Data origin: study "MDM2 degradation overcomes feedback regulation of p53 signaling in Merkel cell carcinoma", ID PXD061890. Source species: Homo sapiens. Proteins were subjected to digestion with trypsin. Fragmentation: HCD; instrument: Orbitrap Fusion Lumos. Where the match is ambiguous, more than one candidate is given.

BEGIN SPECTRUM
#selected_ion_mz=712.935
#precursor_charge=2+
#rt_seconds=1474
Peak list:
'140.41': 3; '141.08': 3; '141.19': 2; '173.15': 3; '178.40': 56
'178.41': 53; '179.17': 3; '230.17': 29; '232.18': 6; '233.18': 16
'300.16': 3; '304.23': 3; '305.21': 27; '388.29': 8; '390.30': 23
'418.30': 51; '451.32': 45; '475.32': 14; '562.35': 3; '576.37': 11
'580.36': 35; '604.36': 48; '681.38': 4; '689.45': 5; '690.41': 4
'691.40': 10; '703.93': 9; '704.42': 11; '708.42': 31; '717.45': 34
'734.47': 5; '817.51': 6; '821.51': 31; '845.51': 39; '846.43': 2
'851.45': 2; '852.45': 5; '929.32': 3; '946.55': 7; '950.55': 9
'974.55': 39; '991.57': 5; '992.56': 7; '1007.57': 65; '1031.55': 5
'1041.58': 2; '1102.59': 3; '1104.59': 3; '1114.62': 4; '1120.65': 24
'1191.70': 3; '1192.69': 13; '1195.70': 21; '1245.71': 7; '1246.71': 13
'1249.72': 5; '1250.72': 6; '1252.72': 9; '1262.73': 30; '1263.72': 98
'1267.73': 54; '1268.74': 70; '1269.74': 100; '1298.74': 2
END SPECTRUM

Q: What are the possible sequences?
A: [TMTpro]-LGELQEK[TMTpro] (99%)

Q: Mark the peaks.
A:
mz,ion
1007.57,y6
418.30,b1
604.36,b3
451.32,y1
845.51,b5
974.55,b6
580.36,y2
717.45,b4
821.51,y4
708.42,y3
305.21,intact tag
390.30,a1
475.32,b2
576.37,a3
704.42,precursor-NH3++
691.40,y3-NH3
703.93,precursor-H2O++
950.55,y5
946.55,a6
817.51,a5
689.45,a4
690.41,y3-H2O
562.35,y2-H2O
300.16,GEL internal

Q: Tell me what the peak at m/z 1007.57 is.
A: The identity of the m/z 1007.57 peak is y6: the last 6 residues (GELQEK), charge 1+.

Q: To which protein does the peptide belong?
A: Golgin subfamily A member 2 (GOLGA2, Q08379), residues 584 to 590.

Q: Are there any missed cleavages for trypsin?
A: None present.